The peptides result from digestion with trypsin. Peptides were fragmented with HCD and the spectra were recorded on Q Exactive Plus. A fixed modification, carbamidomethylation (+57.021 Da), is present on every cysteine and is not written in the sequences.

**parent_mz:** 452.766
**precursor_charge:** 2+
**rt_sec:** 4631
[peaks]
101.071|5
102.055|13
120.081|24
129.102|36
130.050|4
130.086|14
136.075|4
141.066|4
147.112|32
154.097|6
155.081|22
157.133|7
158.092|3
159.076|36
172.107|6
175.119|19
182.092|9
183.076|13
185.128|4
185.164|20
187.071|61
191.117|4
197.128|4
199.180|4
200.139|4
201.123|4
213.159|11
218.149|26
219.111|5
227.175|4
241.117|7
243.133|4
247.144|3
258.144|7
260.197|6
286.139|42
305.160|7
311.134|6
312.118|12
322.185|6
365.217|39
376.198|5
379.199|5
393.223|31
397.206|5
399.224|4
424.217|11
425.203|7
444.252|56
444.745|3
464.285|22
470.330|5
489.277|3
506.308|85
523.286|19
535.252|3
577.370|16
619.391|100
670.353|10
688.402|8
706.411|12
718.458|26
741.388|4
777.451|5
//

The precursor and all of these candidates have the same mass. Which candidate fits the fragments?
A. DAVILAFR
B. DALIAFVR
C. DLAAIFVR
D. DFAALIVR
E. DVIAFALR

Answer: A, DAVILAFR.

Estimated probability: 99%
Labelled peaks: 619.391 = y5, 506.308 = y4, 187.071 = b2, 444.252 = parent-17^2, 286.139 = b3, 159.076 = a2, 393.223 = y3, 718.458 = y6, 120.081 = immonium F, 185.164 = internal-VI-28, 175.119 = y1, 213.159 = internal-VI, 157.133 = internal-LA-28, 305.160 = y2-17, 258.144 = a3, 322.185 = y2, 376.198 = y3-17, 219.111 = internal-AF, 399.224 = b4, 199.180 = internal-IL-28, 191.117 = internal-AF-28, 185.128 = internal-LA, 227.175 = internal-IL, 158.092 = y1-17, 489.277 = y4-17